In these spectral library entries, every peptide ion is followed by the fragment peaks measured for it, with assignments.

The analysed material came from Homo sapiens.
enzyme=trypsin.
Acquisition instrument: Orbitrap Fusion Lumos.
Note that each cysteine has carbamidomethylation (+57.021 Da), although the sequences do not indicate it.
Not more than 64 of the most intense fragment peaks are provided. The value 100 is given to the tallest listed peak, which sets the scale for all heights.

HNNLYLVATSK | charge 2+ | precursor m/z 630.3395
129.101:50 (y1-H2O),130.085:18 (y1-NH3),
136.074:13 (imm. Y),147.111:44 (y1),
175.117:13,178.191:15,
199.107:8,203.120:20,
207.086:23,209.102:19,
216.133:17 (y2-H2O),224.113:9 (a2),
229.093:11 (int(NN)),234.143:74 (y2),
235.080:22 (b2-NH3),252.107:100 (b2),
317.178:8 (y3-H2O),321.651:8 (b5++),
322.185:10,335.189:54 (y3),
342.174:15 (int(NNL)),348.138:26 (b3-H2O),
366.147:23 (b3),378.192:14 (b6++),
388.214:21 (y4-H2O),391.196:14 (int(NLY)),
406.226:73 (y4),427.726:21 (b7++),
451.243:10,479.231:33 (b4),
504.279:9 (int(NLYL)),505.222:8,
505.293:27 (y5),515.243:31,
612.339:14,613.319:9,
614.299:12 (a5),618.377:27 (y6),
621.329:21 (precursor-H2O++),621.826:39 (precursor-NH3++),
625.267:8 (b5-NH3),642.292:60 (b5),
727.377:12 (a6),738.350:13 (b6-NH3),
755.375:87 (b6),781.432:47 (y7),
803.379:19,824.463:13,
826.455:9,837.416:10 (b7-NH3),
854.437:42 (b7),894.519:21 (y8),
908.452:9 (b8-NH3),925.477:38 (b8),
932.417:11,937.553:12,
1008.550:67 (y9),1026.514:12,
1029.468:29,1050.625:14,
1104.600:10 (y10-H2O),1105.580:15 (y10-NH3),
1122.599:86 (y10),1133.563:29
P(correct): 99%

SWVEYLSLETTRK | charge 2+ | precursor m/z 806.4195
136.075:9 (imm. Y),159.091:16 (imm. W),
175.119:16,187.086:12,
226.118:11,229.118:12 (int(VE)),
246.123:53 (a2),274.118:100 (b2),
326.168:7,354.166:17,
373.187:22 (b3),402.245:37,
467.250:12,502.229:18 (b4),
505.308:10 (y4),517.275:9,
519.274:8,574.787:8,
583.292:7,627.311:20,
633.334:8,634.349:14 (y5),
647.328:8,647.837:16,
664.338:16,665.328:8,
669.868:7 (y11++),670.368:13,
682.353:7,706.375:7,
722.356:8,731.900:8,
747.436:15 (y6),755.423:8,
789.407:10,789.905:13,
800.078:7,801.401:59,
804.396:7,834.466:67 (y7),
853.948:11,890.479:8,
900.468:14,910.988:8,
947.549:45 (y8),953.461:12,
966.512:7,975.502:10,
982.515:11,1008.982:7,
1022.578:7,1037.531:21,
1052.522:11,1079.577:8,
1110.614:62 (y9),1111.599:30,
1148.552:9,1165.577:9,
1167.566:8,1221.631:8,
1239.656:76 (y10),1264.655:12,
1338.725:52 (y11),1363.700:7
P(correct): 99%

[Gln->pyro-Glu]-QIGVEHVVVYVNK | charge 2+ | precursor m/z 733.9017
129.102:59 (y1-H2O),130.086:16 (y1-NH3),
136.075:37 (imm. Y),147.112:29 (y1),
159.091:6,175.119:11,
178.191:5,185.164:5,
209.091:10,226.118:29,
235.143:8 (int(VY-CO)),237.135:5 (int(HV)),
243.143:7 (y2-H2O),244.129:23 (y2-NH3),
261.156:76 (y2),261.187:5,
263.138:9 (int(VY)),267.108:6 (int(EH)),
333.157:6,353.218:25 (a4),
360.224:19 (y3),362.207:6 (int(VVY)),
366.175:6 (int(VEH)),368.156:5,
381.213:10 (b4),461.278:6 (int(VVVY)),
479.280:9 (y8++),523.289:23 (y4),
543.807:6,544.315:6,
564.314:5,598.336:7,
619.319:20 (a6),622.354:17 (y5),
647.316:68 (b6),672.382:6,
673.380:8,697.401:5,
716.400:6,718.391:19 (a7),
721.424:23 (y6),725.386:7 (precursor-NH3++),
727.373:7,746.384:72 (b7),
764.411:6,803.426:12,
804.424:16,817.460:6 (a8),
820.494:16 (y7),832.435:5,
845.452:78 (b8),903.475:6,
916.511:14,917.511:15,
944.521:100 (b9),947.474:5,
957.552:15 (y8),1079.582:12,
1080.579:18,1086.597:13 (y9),
1107.582:50 (b10),1206.653:21 (b11),
1320.703:7 (b12),1321.684:10
P(correct): 99%